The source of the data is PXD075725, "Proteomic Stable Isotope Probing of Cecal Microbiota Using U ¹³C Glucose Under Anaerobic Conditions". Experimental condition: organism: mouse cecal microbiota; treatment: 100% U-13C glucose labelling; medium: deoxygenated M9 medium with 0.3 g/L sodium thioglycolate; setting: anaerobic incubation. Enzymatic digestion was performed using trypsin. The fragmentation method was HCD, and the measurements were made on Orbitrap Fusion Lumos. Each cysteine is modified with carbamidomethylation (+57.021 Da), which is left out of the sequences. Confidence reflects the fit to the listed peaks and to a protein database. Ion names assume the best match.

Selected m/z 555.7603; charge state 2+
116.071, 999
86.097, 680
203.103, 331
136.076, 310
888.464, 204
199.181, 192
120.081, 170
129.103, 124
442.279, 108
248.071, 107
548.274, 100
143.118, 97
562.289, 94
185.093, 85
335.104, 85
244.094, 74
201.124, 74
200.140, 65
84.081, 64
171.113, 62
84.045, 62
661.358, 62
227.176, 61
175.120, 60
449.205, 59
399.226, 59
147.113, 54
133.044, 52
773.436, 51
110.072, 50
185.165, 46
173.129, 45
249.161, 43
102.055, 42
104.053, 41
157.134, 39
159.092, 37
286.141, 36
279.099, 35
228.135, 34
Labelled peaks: {"86.097": "immonium L/I", "116.071": "y1", "133.044": "immonium C(cam)", "136.076": "immonium Y", "143.118": "a2", "171.113": "b2", "185.093": "y2-H2O", "203.103": "y2", "248.071": "internal SC", "279.099": "internal DY", "286.141": "internal GLD", "335.104": "internal SCS", "399.226": "b4", "449.205": "internal GLDY", "562.289": "b5", "661.358": "b6"}
Top hit: IGLDYVSCSP - very strong, 99%
Elemental formula: C48H75N11O17S
Precursor mass error: -0.2 ppm
Bonds covered: 6 of 9
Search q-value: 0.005
Termini: one end was not made by the enzyme